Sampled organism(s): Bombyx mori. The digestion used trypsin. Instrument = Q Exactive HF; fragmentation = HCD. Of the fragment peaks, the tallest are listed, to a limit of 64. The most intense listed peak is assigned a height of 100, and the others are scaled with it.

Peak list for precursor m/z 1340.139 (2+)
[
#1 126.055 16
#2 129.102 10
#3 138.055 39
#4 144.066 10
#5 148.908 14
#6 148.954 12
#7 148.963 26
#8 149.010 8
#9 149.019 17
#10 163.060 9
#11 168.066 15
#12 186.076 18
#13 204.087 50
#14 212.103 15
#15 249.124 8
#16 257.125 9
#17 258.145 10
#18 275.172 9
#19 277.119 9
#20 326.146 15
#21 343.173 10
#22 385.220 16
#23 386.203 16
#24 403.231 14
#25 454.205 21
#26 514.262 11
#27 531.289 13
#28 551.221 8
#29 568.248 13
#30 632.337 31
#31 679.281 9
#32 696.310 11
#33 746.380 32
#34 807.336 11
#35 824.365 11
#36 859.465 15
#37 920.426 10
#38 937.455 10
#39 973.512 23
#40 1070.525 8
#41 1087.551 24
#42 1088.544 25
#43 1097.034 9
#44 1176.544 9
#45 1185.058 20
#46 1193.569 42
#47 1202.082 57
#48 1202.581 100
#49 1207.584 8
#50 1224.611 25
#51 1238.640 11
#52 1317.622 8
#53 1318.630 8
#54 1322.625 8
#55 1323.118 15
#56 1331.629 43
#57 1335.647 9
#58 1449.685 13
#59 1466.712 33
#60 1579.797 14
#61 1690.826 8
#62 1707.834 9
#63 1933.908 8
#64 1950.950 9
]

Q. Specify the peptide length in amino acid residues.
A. Its length is 22 residues.

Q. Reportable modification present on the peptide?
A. None.

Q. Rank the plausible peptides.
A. FEPNNQNQQINQHNNLNTQQQK
Certainty: 99%

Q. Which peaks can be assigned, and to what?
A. 129.102 y1-H2O+, 212.103 internal PN, 249.124 a2+, 257.125 internal QQ, 258.145 y2-NH3+, 275.172 y2+, 277.119 b2+, 326.146 internal PNN, 385.220 y3-H2O+, 386.203 y3-NH3+, 403.231 y3+, 454.205 internal PNNQ, 514.262 y4-NH3+, 531.289 y4+, 568.248 internal PNNQN, 632.337 y5+, 696.310 internal PNNQNQ, 746.380 y6+, 859.465 y7+, 973.512 y8+, 1070.525 y9-NH3+, 1087.551 y9+, 1193.569 y20-NH3++, 1202.082 y20++, 1202.581 y20++ isotope, 1207.584 y10-NH3+, 1224.611 y10+, 1331.629 prec-NH3++, 1335.647 y11-NH3+, 1449.685 y12-NH3+, 1466.712 y12+, 1579.797 y13+, 1690.826 y14-NH3+, 1933.908 b16+

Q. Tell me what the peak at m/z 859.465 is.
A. You are looking at y7+ at m/z 859.465, which corresponds to the last 7 residues (LNTQQQK), charge 1+.

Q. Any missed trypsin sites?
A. No missed sites.

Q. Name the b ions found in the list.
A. b2 and b16.